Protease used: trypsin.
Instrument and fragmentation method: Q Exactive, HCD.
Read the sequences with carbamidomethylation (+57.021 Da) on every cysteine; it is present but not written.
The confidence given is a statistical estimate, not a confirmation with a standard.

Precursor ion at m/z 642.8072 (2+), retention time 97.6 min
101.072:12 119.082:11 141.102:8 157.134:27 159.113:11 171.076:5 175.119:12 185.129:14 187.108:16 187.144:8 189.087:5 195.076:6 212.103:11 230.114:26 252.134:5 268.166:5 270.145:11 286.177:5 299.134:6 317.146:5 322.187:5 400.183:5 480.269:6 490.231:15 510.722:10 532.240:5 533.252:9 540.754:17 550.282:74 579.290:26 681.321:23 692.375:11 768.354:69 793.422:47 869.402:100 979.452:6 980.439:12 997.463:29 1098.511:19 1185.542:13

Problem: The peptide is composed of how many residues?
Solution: A total of 11 residues.

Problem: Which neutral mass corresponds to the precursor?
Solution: Neutral mass = 2 × (m/z − 1.00728) = 1283.600 Da.

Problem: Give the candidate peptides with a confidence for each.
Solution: VSTQTSMPMFR
Confidence in the match: 99%

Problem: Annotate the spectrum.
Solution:
m/z 869.402: y7
m/z 550.282: y4
m/z 768.354: y6
m/z 997.463: y8
m/z 230.114: internal TQ
m/z 681.321: y5
m/z 1098.511: y9
m/z 540.754: y9-H2O++
m/z 187.108: b2
m/z 490.231: y8-H2O++
m/z 1185.542: y10
m/z 980.439: y8-NH3
m/z 175.119: y1
m/z 101.072: imm(Q)
m/z 212.103: internal TQ-H2O
m/z 270.145: b3-H2O
m/z 159.113: a2
m/z 533.252: y4-NH3
m/z 979.452: y8-H2O
m/z 299.134: internal STQ-H2O
m/z 322.187: y2
m/z 317.146: internal STQ
m/z 189.087: internal ST
m/z 171.076: internal ST-H2O

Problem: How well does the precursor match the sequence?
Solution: Error in ppm: -0.3 (calculated m/z 642.8074).

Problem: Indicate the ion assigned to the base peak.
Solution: The annotation at m/z 869.402 is y7, which stands for the last 7 residues (TSMPMFR), charge 1+.

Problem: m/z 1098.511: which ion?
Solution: It is y9 at m/z 1098.511: the last 9 residues (TQTSMPMFR), charge 1+.

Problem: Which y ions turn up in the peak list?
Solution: y1, y2, y4, y5, y6, y7, y8, y9 and y10.